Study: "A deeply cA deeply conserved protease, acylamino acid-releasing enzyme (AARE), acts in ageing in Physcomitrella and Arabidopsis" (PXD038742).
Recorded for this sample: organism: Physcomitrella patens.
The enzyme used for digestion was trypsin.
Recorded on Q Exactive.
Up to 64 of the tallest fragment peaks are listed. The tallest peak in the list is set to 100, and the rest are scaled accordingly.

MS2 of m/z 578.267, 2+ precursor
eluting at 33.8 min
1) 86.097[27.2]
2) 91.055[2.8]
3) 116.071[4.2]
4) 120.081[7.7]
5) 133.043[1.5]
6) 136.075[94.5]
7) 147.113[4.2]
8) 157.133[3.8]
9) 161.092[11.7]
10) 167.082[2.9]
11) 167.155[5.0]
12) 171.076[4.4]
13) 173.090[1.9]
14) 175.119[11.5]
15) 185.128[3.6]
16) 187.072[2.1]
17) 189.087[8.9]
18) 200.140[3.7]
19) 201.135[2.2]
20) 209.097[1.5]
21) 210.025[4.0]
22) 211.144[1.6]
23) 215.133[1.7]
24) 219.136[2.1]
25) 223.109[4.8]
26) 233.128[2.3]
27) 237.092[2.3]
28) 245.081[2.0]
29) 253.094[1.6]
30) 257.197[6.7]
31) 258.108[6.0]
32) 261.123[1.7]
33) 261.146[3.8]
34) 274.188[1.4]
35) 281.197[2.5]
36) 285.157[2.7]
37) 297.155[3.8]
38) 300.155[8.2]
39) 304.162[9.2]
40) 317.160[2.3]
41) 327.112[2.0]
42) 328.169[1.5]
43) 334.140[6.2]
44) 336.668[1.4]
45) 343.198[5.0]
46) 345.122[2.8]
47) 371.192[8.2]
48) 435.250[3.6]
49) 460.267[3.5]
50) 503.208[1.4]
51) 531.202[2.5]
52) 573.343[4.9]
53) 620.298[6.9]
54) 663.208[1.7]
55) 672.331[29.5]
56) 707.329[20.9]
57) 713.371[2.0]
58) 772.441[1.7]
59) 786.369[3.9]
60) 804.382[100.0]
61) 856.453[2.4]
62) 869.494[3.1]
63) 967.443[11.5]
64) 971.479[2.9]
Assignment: TSYPSC(cam)WVR, probability 99%
Chemical formula: C51H74N14O15S
Monoisotopic mass: 1154.5179 Da
Explained intensity: 59%
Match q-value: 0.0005
Precursor neutral mass: 1154.519 Da
Order not fixed by the main ion series: T1-S2
Ions assigned:
1) 86.097[27.2] = unknown
2) 91.055[2.8] = unknown
3) 116.071[4.2] = unknown
4) 120.081[7.7] = unknown
5) 133.043[1.5] = imm C(cam)
6) 136.075[94.5] = imm Y
7) 147.113[4.2] = unknown
8) 157.133[3.8] = unknown
9) 161.092[11.7] = a2
10) 167.082[2.9] = unknown
11) 167.155[5.0] = unknown
12) 171.076[4.4] = b2-18
13) 173.090[1.9] = unknown
14) 175.119[11.5] = y1
15) 185.128[3.6] = unknown
16) 187.072[2.1] = unknown
17) 189.087[8.9] = b2
18) 200.140[3.7] = unknown
19) 201.135[2.2] = unknown
20) 209.097[1.5] = unknown
21) 210.025[4.0] = unknown
22) 211.144[1.6] = unknown
23) 215.133[1.7] = unknown
24) 219.136[2.1] = unknown
25) 223.109[4.8] = unknown
26) 233.128[2.3] = internal YP-28
27) 237.092[2.3] = unknown
28) 245.081[2.0] = unknown
29) 253.094[1.6] = unknown
30) 257.197[6.7] = unknown
31) 258.108[6.0] = unknown
32) 261.123[1.7] = internal YP
33) 261.146[3.8] = unknown
34) 274.188[1.4] = y2
35) 281.197[2.5] = unknown
36) 285.157[2.7] = unknown
37) 297.155[3.8] = unknown
38) 300.155[8.2] = unknown
39) 304.162[9.2] = unknown
40) 317.160[2.3] = unknown
41) 327.112[2.0] = internal PSC(cam)-18
42) 328.169[1.5] = unknown
43) 334.140[6.2] = b3-18
44) 336.668[1.4] = unknown
45) 343.198[5.0] = unknown
46) 345.122[2.8] = internal PSC(cam)
47) 371.192[8.2] = unknown
48) 435.250[3.6] = unknown
49) 460.267[3.5] = y3
50) 503.208[1.4] = unknown
51) 531.202[2.5] = internal PSC(cam)W
52) 573.343[4.9] = unknown
53) 620.298[6.9] = y4
54) 663.208[1.7] = unknown
55) 672.331[29.5] = unknown
56) 707.329[20.9] = y5
57) 713.371[2.0] = unknown
58) 772.441[1.7] = unknown
59) 786.369[3.9] = y6-18
60) 804.382[100.0] = y6
61) 856.453[2.4] = unknown
62) 869.494[3.1] = unknown
63) 967.443[11.5] = y7
64) 971.479[2.9] = unknown
Another precursor seems to contribute: IADAIPGVDER, 2+, precursor 578.31. Ions: b2 (185.128); b3 (300.155); y2 (304.162); b4 (371.192); y6 (672.331); y8 (856.453); y9 (971.479)